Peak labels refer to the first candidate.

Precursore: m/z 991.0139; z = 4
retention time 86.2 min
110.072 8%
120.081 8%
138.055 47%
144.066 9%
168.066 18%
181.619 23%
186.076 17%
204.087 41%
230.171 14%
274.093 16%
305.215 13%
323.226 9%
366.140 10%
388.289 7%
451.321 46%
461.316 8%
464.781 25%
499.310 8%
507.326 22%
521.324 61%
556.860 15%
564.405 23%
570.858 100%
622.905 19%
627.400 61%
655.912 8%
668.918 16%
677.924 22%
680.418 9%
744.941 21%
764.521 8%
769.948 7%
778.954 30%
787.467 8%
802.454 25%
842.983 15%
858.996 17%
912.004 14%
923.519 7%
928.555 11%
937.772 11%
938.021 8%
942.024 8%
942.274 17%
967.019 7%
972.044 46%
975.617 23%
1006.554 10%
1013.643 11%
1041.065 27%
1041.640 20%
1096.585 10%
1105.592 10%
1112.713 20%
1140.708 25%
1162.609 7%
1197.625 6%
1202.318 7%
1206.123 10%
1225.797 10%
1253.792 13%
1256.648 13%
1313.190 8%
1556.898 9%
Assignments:
305.215 → tag ion
451.321 → y1
461.316 → b1
464.781 → b6²⁺
521.324 → b7²⁺
564.405 → y2
570.858 → b8²⁺
622.905 → y8²⁺
627.400 → b9²⁺
668.918 → b10-H2O²⁺
677.924 → b10²⁺
680.418 → y9²⁺
744.941 → y10²⁺
764.521 → y4
769.948 → b12-H2O²⁺
778.954 → b12²⁺
802.454 → y11²⁺
842.983 → b13²⁺
858.996 → y12²⁺
923.519 → y13²⁺
928.555 → b6
972.044 → y14²⁺
975.617 → y6
1006.554 → y15-H3PO4²⁺
1013.643 → a7
1041.640 → b7
1112.713 → a8
1140.708 → b8
1225.797 → a9
1253.792 → b9
1556.898 → b12
Candidate peptides:
1) [+304.2071]-RPTPATLVLTSDQS[+79.9663]S[+79.9663]PEIDEDRIPNSLLK[+304.2071]: 98%
PTMs: a TMTpro tag on the N-terminus, phosphorylation on S14, phosphorylation on S15 and a TMTpro tag on K29
Chemical formula: C153[13C]14H282N40[15N]4O61P2
Calculated mass: 3960.0143 Da
Precursor mass error: +3.1 ppm
Matched intensity: 62%
Bond coverage: 19 of 28
Protein match: Protein phosphatase 1 regulatory subunit 1A (Ppp1r1a, Q9ERT9)
Organism: Mus musculus
Precursor neutral mass: 3960.026 Da

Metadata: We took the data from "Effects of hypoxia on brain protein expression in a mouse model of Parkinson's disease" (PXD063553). Material from Mus musculus was analysed. Recorded for this sample: strain: C57BL/6J; material: substantia nigra; extract: phosphopeptide enrichment (Fe-NTA); method: TMTpro multiplex, Orbitrap LC-MS/MS; mixed conditions: alpha-synuclein monomer or preformed fibril injection, normoxia (21% oxygen) or hypoxia (11% oxygen). Protease: trypsin. Fragmentation by HCD.